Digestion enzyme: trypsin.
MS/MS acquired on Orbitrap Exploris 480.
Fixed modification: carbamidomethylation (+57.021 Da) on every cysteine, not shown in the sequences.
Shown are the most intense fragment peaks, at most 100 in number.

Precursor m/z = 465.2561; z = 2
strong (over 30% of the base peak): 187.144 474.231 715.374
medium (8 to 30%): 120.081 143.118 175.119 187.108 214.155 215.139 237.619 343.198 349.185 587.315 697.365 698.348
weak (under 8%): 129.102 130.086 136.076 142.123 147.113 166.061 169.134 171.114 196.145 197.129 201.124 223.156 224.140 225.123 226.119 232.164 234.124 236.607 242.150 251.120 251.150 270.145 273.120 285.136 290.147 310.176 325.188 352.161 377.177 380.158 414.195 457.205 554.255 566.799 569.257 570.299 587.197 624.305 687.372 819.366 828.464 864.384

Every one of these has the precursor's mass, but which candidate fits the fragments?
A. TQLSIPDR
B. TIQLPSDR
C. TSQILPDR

The answer is B, TIQLPSDR. The b and y ion matches total 5 for A, 10 for B and 3 for C.

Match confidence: confident, 99%
Peak assignments:
mz,ion
187.144,a2+
715.374,y6+
474.231,y4+
587.315,y5+
175.119,y1+
215.139,b2+
698.348,y6-NH3+
343.198,b3+
237.619,y4++
349.185,y6-H2O++
697.365,y6-H2O+
214.155,int IQ-CO
242.150,int IQ
457.205,y4-NH3+
197.129,b2-H2O+
377.177,y3+
828.464,y7+
325.188,b3-H2O+
290.147,y2+
273.120,y2-NH3+